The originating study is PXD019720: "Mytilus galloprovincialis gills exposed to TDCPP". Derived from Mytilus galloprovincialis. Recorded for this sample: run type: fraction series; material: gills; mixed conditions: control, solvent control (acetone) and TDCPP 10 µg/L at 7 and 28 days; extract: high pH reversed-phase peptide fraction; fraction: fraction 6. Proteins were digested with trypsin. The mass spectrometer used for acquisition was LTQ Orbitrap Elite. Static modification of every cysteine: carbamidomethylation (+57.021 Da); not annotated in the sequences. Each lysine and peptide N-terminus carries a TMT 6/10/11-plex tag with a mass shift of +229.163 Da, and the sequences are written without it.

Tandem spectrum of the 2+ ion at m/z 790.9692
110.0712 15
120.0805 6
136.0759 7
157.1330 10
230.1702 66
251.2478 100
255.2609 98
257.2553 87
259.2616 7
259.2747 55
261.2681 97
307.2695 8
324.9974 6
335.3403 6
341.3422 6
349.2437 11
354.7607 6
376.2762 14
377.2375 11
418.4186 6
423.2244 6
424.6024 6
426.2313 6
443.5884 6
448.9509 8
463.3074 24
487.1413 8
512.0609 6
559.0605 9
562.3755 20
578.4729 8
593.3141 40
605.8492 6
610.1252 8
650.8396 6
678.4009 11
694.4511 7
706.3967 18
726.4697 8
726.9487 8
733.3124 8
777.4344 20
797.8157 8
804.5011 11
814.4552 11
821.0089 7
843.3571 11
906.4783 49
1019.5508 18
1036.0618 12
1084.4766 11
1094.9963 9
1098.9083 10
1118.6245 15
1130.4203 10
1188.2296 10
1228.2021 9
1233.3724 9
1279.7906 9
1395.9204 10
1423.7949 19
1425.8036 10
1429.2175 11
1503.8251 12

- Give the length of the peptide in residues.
  10 residues.

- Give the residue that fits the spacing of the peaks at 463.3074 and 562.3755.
  Peak-to-peak difference 99.0681; matches valine (V), residue mass 99.0684.

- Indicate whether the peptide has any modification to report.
  None.

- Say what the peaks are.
  y(1) +K at 376.2762, y(2) +S at 463.3074, y(3) +V at 562.3755, y(5) +EL at 804.5011, b(1) +F at 377.2375, b(3) +TD at 593.3141, b(4) +L at 706.3967, b(5) +A at 777.4344, b(6) +E at 906.4783, b(7) +L at 1019.5508, b(8) +V at 1118.6245, a(1) at 349.2437, a(4) at 678.4009, immonium F at 120.0805, intact tag at 230.1702

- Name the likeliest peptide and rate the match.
  FTDLAELVSK
Reliability: 99%